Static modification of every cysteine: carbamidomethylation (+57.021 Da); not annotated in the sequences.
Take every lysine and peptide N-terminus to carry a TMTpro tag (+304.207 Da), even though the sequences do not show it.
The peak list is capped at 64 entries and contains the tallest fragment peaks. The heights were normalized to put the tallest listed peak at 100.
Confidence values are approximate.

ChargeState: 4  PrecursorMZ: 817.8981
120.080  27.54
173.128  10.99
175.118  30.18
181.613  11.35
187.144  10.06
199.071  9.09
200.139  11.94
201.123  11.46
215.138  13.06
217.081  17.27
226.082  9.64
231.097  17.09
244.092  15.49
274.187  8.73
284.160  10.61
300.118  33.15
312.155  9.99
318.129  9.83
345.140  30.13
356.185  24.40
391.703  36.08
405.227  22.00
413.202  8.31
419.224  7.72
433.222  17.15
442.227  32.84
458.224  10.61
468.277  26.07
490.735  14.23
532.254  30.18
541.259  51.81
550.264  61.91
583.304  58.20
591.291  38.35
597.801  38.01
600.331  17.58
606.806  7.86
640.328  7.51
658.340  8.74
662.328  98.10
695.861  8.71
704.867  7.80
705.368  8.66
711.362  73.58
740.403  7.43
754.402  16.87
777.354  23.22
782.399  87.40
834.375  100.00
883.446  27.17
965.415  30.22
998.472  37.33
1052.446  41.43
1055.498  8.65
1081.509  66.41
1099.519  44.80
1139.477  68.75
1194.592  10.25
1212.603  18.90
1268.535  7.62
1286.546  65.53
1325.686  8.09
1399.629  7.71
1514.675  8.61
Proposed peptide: YDQATDTILTVTENIFSSMGDAGEMVR - confident
Elemental formula: C133[13C]7H223N33[15N]2O50S2 | Theoretical neutral mass: 3267.5600 Da | Intensity explained: 72% | Bonds covered: 21 of 26 | Source protein: Talin-1 (TLN1, Q9Y490) | Measured neutral mass: 3267.563 Da | Order not fixed by the main ion series: T10-N14, G23-E24
Marked peaks:
ion	m/z
imm F	120.080
int TV-CO	173.128
y1	175.118
int TI-CO	187.144
int TD-H2O	199.071
int TV	201.123
int TI	215.138
int TD	217.081
int TE	231.097
int DQ	244.092
y2	274.187
int TDT-H2O	300.118
int TDT	318.129
int TEN	345.140
y3	405.227
int TENI	458.224
b1	468.277
b2	583.304
y5	591.291
y6	662.328
b3	711.362
a4	754.402
y7	777.354
b4	782.399
y8	834.375
b5	883.446
y9	965.415
b6	998.472
y10	1052.446
b7-H2O	1081.509
b7	1099.519
y11	1139.477
b8-H2O	1194.592
b8	1212.603
y12-H2O	1268.535
y12	1286.546
b9	1325.686
y13	1399.629

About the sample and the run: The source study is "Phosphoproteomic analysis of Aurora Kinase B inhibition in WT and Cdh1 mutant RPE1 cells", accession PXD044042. Source organism: Homo sapiens. The study asks how inhibition of Aurora kinase B with barasertib changes protein phosphorylation in wild-type and Cdh1 mutant RPE1 cells. Conditions were multiplexed with TMT16 labelling, and phosphopeptides were enriched and analysed; both runs hold the pooled labelled mix. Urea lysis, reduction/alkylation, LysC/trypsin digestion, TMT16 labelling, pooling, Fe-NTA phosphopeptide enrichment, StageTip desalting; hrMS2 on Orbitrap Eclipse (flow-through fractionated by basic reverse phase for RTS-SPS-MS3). The sample was digested using trypsin. The instrument was Orbitrap Eclipse, and the fragmentation method was HCD.